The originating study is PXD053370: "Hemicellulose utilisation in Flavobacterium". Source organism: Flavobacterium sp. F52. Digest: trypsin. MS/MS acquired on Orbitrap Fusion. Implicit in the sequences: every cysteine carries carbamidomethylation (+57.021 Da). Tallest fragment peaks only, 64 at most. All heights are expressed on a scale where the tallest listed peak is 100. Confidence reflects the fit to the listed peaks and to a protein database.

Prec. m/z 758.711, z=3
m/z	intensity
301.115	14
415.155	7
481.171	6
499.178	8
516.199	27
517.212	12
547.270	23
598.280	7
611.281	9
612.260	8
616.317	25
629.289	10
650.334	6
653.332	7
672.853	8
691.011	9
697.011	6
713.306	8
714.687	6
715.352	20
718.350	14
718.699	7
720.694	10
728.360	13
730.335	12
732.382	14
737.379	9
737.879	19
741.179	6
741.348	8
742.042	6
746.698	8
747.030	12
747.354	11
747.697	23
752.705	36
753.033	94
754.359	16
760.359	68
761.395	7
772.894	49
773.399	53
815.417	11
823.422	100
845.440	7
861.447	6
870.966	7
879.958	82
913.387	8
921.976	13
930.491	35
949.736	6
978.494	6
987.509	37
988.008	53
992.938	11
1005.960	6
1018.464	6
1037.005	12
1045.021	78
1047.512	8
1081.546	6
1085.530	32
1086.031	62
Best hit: NADNTLTAEISGNLQGKPSSEK
Probability: 0.99
Competing matches: none found
Calculated monoisotopic mass: 2273.1135 Da
Explained intensity: 66%
Labelled peaks: 301.115 is b3; 415.155 is b4; 499.178 is b5-NH3; 516.199 is b5; 547.270 is y5; 611.281 is b6-H2O; 612.260 is b6-NH3; 616.317 is y12^2+; 629.289 is b6; 672.853 is y13^2+; 697.011 is y20^3+; 713.306 is b7-NH3; 715.352 is y7-NH3; 720.694 is y21^3+; 730.335 is b7; 732.382 is y7; 737.379 is y14^2+; 752.705 is precursor-H2O^3+; 753.033 is precursor-NH3^3+; 772.894 is y15^2+; 773.399 is y15^2+ iso1; 823.422 is y16^2+; 870.966 is y17-H2O^2+; 879.958 is y17^2+; 913.387 is b9-NH3; 921.976 is y18-NH3^2+; 930.491 is y18^2+; 978.494 is y19-H2O^2+; 987.509 is y19^2+; 988.008 is y19^2+ iso1; 1045.021 is y20^2+